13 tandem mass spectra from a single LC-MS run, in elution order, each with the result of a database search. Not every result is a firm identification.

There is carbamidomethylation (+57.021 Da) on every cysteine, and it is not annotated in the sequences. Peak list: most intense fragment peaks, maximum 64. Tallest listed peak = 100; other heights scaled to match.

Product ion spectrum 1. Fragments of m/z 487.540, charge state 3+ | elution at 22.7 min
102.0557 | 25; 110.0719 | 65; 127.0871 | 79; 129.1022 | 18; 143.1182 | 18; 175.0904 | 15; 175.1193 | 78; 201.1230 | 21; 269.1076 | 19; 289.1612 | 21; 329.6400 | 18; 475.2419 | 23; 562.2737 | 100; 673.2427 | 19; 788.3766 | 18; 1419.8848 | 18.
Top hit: AMMHSDPESWNR [fairly high, 90%]
Modified residues: none | Theoretical neutral mass: 1459.5973 Da | Bond coverage: 5 of 11 | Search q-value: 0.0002
Explained peaks: 102.0557 is Imm-E | 110.0719 is Imm-H | 175.0904 is a2+ | 175.1193 is y1+ | 269.1076 is int(MH) | 289.1612 is y2+ | 475.2419 is y3+ | 562.2737 is y4+ | 673.2427 is b6+ | 788.3766 is y6+

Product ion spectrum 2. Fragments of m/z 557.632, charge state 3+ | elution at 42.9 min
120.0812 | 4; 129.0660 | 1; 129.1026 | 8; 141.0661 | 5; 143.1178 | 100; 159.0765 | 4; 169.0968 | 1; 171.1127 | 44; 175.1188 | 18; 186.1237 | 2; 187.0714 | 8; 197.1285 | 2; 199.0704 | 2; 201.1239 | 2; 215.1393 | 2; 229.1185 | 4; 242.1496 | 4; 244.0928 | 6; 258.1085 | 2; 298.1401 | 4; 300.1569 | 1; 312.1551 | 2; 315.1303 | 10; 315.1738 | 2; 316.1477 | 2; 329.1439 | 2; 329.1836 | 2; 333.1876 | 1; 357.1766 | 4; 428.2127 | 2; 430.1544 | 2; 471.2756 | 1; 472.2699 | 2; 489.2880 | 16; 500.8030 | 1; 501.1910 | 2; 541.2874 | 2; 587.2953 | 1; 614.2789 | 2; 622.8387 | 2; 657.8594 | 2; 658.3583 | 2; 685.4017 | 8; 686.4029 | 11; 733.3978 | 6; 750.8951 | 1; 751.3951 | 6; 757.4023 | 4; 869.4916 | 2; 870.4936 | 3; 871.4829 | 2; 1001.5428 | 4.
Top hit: AVADAGADIIAVDGTRR [fairly high, 90%]
Modified residues: none | Theoretical neutral mass: 1669.8747 Da | Bond coverage: 7 of 16 | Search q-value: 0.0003
Explained peaks: 129.0660 is int(AG) | 141.0661 is int(GT-H2O) | 143.1178 is a2+ | 159.0765 is int(GT) | 171.1127 is b2+ | 175.1188 is y1+ | 187.0714 is int(AD) | 201.1239 is int(DI-CO) | 229.1185 is int(DI) | 242.1496 is b3+ | 244.0928 is int(DAG) | 258.1085 is int(ADA) | 300.1569 is int(ADI) | 315.1303 is int(ADAG) | 329.1836 is a4+ | 357.1766 is b4+ | 428.2127 is b5+ | 471.2756 is y4-H2O+ | 489.2880 is y4+ | 500.8030 is y9++ | 587.2953 is y5-NH3+ | 657.8594 is y13++ | 658.3583 is y13++ M+1 | 750.8951 is y15++ | 869.4916 is y8-H2O+

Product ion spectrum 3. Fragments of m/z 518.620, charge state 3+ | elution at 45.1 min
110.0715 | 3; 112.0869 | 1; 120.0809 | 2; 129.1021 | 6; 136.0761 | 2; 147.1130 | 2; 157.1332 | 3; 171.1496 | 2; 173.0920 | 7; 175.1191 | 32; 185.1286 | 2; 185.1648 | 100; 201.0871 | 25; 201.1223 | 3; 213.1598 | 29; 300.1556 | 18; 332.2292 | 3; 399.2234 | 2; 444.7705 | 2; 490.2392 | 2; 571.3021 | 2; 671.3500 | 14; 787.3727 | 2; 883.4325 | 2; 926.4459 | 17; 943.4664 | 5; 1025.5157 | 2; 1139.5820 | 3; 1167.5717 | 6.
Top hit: VIAEVVPAREWER [fairly high, 90%]
Modified residues: none | Theoretical neutral mass: 1552.8362 Da | Bond coverage: 5 of 12 | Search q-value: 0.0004
Explained peaks: 112.0869 is Imm-R-NH3 | 157.1332 is int(IA-CO) | 173.0920 is int(AE-CO) | 175.1191 is y1+ | 185.1286 is int(IA) | 185.1648 is a2+ | 201.0871 is int(AE) | 213.1598 is b2+ | 300.1556 is int(AEV) | 399.2234 is int(AEVV) | 490.2392 is y3+ | 571.3021 is y9++ | 671.3500 is y11++ | 926.4459 is y7-NH3+ | 943.4664 is y7+ | 1025.5157 is y8-NH3+

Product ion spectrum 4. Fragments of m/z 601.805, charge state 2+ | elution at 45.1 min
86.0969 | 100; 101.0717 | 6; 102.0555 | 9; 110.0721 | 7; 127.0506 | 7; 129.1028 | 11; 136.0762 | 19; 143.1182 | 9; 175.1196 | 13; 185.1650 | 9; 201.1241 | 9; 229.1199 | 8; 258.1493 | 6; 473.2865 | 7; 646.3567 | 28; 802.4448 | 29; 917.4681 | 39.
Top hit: GDIDGVEQLTR [fairly high, 90%]
Modified residues: none | Theoretical neutral mass: 1201.5939 Da | Bond coverage: 4 of 10 | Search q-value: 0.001
Explained peaks: 86.0969 is Imm-L/I | 101.0717 is Imm-Q | 102.0555 is Imm-E | 175.1196 is y1+ | 201.1241 is int(DI-CO) | 229.1199 is int(DI) | 258.1493 is a3+ | 646.3567 is y5+ | 802.4448 is y7+ | 917.4681 is y8+

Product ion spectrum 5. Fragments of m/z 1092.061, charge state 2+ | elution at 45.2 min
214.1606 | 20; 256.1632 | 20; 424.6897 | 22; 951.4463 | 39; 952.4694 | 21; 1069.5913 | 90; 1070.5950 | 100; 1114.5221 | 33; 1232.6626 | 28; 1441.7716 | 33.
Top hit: ALAEATDAHAYPQTVGTPTLR [low, 60%]
Explained peaks: 256.1632 is b3+ | 951.4463 is b10+ | 1069.5913 is y10+ | 1070.5950 is y10+ M+1 | 1114.5221 is b11+ | 1232.6626 is y11+

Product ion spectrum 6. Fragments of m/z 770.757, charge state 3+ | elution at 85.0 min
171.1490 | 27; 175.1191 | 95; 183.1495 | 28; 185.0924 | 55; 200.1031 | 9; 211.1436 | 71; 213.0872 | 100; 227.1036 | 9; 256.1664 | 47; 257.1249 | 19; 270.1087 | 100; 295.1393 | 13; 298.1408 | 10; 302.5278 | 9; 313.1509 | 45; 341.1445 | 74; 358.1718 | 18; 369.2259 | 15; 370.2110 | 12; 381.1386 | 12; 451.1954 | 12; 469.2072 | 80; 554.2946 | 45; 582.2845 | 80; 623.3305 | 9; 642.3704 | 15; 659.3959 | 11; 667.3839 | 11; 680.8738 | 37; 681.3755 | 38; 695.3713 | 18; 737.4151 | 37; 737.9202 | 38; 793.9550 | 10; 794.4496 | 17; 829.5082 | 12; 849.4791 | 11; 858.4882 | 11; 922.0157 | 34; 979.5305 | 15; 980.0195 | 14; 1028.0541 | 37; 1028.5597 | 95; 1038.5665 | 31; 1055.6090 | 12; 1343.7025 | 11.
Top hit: AALPDGAQLLGFTPEAVGTAVRR [fairly high, 90%]
Modified residues: none | Theoretical neutral mass: 2309.2492 Da | Bond coverage: 10 of 22 | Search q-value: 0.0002
Explained peaks: 175.1191 is y1+ | 256.1664 is b3+ | 257.1249 is int(GAQ) | 270.1087 is int(PDG) | 298.1408 is int(PEA) | 341.1445 is int(PDGA) | 370.2110 is int(GAQL) | 469.2072 is int(PDGAQ) | 642.3704 is y6-NH3+ | 659.3959 is y6+ | 680.8738 is y13++ | 681.3755 is y13++ M+1 | 737.4151 is y14++ | 737.9202 is y14++ M+1 | 793.9550 is y15++ | 794.4496 is y15++ M+1 | 829.5082 is y8+ | 849.4791 is y16-NH3++ | 922.0157 is y18++ | 979.5305 is y19++ | 1028.0541 is y20++ | 1038.5665 is y10-NH3+ | 1055.6090 is y10+ | 1343.7025 is y13-NH3+

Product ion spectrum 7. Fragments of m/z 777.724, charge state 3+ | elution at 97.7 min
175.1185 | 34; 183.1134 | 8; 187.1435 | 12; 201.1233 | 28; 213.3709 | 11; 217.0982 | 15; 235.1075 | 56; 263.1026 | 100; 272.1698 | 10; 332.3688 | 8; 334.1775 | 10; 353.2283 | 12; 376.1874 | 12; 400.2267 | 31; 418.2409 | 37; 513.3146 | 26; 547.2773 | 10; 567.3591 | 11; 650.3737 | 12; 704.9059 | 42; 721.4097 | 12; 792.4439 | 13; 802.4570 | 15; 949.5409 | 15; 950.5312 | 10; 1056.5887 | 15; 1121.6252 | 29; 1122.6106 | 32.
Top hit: FDLSESEDPRVPWLLEGVSR [fairly high, 90%]
Modified residues: none | Theoretical neutral mass: 2330.1543 Da | Bond coverage: 7 of 19 | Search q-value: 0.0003
Explained peaks: 175.1185 is y1+ | 183.1134 is int(LS-H2O) | 201.1233 is int(LS) | 235.1075 is a2+ | 263.1026 is b2+ | 353.2283 is int(PRV) | 376.1874 is b3+ | 400.2267 is y4-H2O+ | 418.2409 is y4+ | 547.2773 is y5+ | 704.9059 is y12++ | 1056.5887 is y9+

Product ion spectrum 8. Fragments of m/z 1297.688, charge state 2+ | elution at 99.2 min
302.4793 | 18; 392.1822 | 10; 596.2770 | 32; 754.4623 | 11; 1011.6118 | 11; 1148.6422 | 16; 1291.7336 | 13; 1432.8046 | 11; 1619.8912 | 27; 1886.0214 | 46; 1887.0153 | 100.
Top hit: YDLFGIPAVADAAAAHGVTPAQAVLR [fairly high, 90%]
Modified residues: none | Theoretical neutral mass: 2593.3653 Da | Bond coverage: 7 of 25 | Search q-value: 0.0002
Explained peaks: 392.1822 is b3+ | 596.2770 is b5+ | 754.4623 is y7+ | 1011.6118 is y10+ | 1148.6422 is y11+ | 1432.8046 is y15+ | 1886.0214 is y20+ | 1887.0153 is y20+ M+1

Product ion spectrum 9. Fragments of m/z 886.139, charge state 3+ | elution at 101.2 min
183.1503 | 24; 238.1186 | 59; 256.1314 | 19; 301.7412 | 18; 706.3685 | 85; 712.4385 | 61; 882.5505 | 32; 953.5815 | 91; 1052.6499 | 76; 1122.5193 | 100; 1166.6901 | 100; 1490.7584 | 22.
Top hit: RVLTEIVAAVNPSALPLATHWPADD [fairly high, 90%]
Modified residues: none | Theoretical neutral mass: 2655.4021 Da | Bond coverage: 6 of 24 | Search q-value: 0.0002
Explained peaks: 238.1186 is int(PSA-H2O) | 256.1314 is int(PSA) | 706.3685 is int(PLATHW) | 712.4385 is b6+ | 882.5505 is b8+ | 953.5815 is b9+ | 1052.6499 is b10+ | 1122.5193 is y10+ | 1166.6901 is b11+

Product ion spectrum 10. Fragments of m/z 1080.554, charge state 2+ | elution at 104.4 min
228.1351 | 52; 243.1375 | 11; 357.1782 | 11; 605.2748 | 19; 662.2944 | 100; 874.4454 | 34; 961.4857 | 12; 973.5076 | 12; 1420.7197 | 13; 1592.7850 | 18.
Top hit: LNLEVGDGEFLVLVGPSGCGK [medium, 65%] / LNLDVADGEFLVLVGPSGCGK [very low, 25%]
Different peptides fit this precursor.
Explained peaks (best match): 228.1351 is b2+ | 357.1782 is int(NLE) | 605.2748 is y6+ | 662.2944 is y7+ | 874.4454 is y9+ | 973.5076 is y10+

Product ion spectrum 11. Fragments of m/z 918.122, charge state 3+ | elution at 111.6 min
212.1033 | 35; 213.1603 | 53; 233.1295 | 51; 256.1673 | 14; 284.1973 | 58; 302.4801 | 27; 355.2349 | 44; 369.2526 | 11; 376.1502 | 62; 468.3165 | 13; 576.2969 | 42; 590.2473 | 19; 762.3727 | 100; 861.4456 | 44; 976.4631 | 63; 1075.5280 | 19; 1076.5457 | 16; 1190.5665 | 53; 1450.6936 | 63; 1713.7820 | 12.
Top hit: VLAAIGTTNAQFDPYDVDVWMNGVR [fairly high, 90%]
Modified residues: none | Theoretical neutral mass: 2751.3327 Da | Bond coverage: 11 of 24 | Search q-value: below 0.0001
Explained peaks: 213.1603 is b2+ | 256.1673 is int(LAA) | 284.1973 is b3+ | 355.2349 is b4+ | 369.2526 is int(LAAI) | 376.1502 is int(DPY) | 468.3165 is b5+ | 576.2969 is y5+ | 590.2473 is int(PYDVD) | 762.3727 is y6+ | 861.4456 is y7+ | 976.4631 is y8+ | 1075.5280 is y9+ | 1190.5665 is y10+ | 1450.6936 is y12+

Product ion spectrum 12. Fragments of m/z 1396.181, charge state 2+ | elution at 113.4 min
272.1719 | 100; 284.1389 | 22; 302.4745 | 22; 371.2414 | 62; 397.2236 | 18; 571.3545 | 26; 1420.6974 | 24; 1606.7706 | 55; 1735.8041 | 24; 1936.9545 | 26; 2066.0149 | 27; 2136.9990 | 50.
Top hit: GTTPWLAESLEWNDDYTQLTVVPR [fairly high, 90%]
Modified residues: none | Theoretical neutral mass: 2790.3501 Da | Bond coverage: 6 of 23 | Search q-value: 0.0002
Explained peaks: 272.1719 is y2+ | 284.1389 is int(PW) | 371.2414 is y3+ | 397.2236 is int(PWL) | 571.3545 is y5+ | 1420.6974 is y12+ | 1606.7706 is y13+ | 1735.8041 is y14+

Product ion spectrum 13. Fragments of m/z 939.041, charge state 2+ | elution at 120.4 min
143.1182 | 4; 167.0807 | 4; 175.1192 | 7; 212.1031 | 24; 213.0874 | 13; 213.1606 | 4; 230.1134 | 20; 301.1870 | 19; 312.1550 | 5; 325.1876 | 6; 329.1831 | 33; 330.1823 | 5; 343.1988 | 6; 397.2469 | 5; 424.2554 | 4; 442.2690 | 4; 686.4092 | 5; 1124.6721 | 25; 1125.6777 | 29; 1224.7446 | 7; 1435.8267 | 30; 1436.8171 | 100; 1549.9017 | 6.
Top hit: ASAVLPDVPVLEALEVVR [low, 50%] / ASAVLPDVPVLDALEIVR [low, 40%]
Different peptides fit this precursor.
Explained peaks (best match): 175.1192 is y1+ | 212.1031 is b3-H2O+ | 213.0874 is int(PD) | 213.1606 is int(VL) | 230.1134 is b3+ | 301.1870 is a4+ | 312.1550 is int(PDV) | 329.1831 is b4+ | 424.2554 is b5-H2O+ | 442.2690 is b5+ | 686.4092 is y6+ | 1124.6721 is y10+ | 1125.6777 is y10+ M+1 | 1435.8267 is y13+

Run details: Species: Microbacterium sp. Sample details: strain: HG3. The protease here was trypsin. The instrument was Q Exactive HF.